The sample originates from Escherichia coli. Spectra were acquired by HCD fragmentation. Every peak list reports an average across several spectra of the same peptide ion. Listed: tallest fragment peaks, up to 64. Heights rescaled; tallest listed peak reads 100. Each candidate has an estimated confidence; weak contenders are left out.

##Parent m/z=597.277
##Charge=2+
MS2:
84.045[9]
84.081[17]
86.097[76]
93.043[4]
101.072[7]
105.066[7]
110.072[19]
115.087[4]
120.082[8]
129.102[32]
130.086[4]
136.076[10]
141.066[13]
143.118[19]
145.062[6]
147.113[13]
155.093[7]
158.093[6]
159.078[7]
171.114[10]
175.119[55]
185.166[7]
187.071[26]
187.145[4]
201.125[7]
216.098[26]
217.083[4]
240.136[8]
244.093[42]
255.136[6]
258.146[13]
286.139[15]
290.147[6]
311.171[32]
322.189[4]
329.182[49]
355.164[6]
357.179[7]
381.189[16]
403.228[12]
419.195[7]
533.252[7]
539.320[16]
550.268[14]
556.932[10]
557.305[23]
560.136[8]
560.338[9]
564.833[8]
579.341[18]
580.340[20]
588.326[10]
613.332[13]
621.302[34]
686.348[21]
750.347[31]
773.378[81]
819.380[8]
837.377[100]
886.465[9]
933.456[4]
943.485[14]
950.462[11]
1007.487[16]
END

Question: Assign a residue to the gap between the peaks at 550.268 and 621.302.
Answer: That is a gap of 71.034, so it matches alanine (A) (residue mass 71.037).

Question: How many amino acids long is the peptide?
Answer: Residues: 11.

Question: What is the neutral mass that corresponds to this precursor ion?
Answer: 1192.539 Da, where the mass equals 2 times (m/z − 1.00728).

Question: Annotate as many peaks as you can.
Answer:
175.119 y1 +R
290.147 y2 +D
403.228 y3 +L
550.268 y4 +M(ox)
621.302 y5 +A
750.347 y6 +E
837.377 y7 +S
419.195 y7^2
950.462 y8 +L
1007.487 y9 +G
187.071 b2 +AN(deam)
244.093 b3 +G
357.179 b4 +L
158.093 y1-NH3
557.305 y5-CH4SO
686.348 y6-CH4SO
773.378 y7-CH4SO
886.465 y8-CH4SO
943.485 y9-CH4SO
159.078 a2
216.098 a3
329.182 a4
143.118 internal-GL-CO
171.114 internal-GL
201.125 internal-LS
217.083 internal-SE
240.136 internal-GLS-H2O
258.146 internal-GLS
286.139 internal-N(deam)GL
84.045 E-H2O immonium
86.097 L/I immonium

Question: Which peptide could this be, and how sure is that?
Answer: AN(deam)GLSEAM(ox)LDR
Conf.: confident

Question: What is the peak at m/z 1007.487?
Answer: The ion at m/z 1007.487 is y9, corresponding to the last 9 residues (GLSEAMLDR), charge 1+.